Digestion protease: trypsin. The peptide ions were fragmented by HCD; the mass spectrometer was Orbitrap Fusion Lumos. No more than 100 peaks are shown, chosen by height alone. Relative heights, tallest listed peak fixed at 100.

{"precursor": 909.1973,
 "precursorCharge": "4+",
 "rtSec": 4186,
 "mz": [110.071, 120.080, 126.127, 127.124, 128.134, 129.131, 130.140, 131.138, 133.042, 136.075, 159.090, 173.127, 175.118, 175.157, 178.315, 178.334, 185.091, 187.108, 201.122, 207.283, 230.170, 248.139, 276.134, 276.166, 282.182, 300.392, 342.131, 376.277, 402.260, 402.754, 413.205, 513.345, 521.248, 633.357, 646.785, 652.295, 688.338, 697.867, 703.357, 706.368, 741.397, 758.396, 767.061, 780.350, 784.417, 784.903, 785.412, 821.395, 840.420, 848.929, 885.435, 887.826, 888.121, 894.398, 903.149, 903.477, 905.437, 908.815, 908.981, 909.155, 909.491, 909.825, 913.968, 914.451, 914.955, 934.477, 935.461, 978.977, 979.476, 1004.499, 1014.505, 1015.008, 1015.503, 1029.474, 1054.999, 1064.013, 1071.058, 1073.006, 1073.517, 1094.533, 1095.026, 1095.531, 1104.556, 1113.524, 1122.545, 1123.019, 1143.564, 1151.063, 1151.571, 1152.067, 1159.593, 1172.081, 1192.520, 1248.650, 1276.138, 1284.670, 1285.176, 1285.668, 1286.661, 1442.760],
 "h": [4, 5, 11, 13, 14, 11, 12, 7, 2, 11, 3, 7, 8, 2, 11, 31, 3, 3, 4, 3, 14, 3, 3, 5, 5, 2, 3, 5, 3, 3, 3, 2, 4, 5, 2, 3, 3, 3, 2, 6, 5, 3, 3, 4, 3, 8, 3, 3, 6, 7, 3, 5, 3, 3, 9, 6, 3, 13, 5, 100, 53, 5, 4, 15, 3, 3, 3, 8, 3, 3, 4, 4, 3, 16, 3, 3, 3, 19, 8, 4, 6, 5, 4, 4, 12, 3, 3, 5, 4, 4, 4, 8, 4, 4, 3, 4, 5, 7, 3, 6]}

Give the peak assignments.
y1 +R 175.118, y2 +T 276.166, y6 706.368, y7 +D 821.395, y9++ +SK[+229.1629] 633.357, y10++ +E 697.867, y11++ +S 741.397, y12++ +S 784.903, y13++ +Q 848.929, y14++ +M 914.451, y15++ +E 978.977, y17++ +ST 1073.006, y18++ +V 1122.545, y19++ +V 1172.081, b2 +VT 201.122, b6 688.338, b9 +PED 1029.474, b10 +Y 1192.520, y9-NH3 1248.650, y13-NH3++ 840.420, y14-H2O++ 905.437, y17-H2O++ 1064.013, y18-H2O++ 1113.524, b3-H2O 282.182, a2 173.127, int VS 187.108, int PED 342.131, Imm-C(cam) 133.042, Imm-Y 136.075, tag ion 230.170, reporter 126.127, reporter 127.124, reporter 128.134, reporter 129.131, reporter 130.140, reporter 131.138, y14++ iso1 914.955, y15++ iso1 979.476, y17++ iso1 1073.517

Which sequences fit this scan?
1. VTVVC[+57.0215]EPEDYVVVSTEMQSSESK[+229.1629]DTSLETR: high

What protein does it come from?
Bifunctional purine biosynthesis protein ATIC (ATIC, P31939), residues 142 to 171.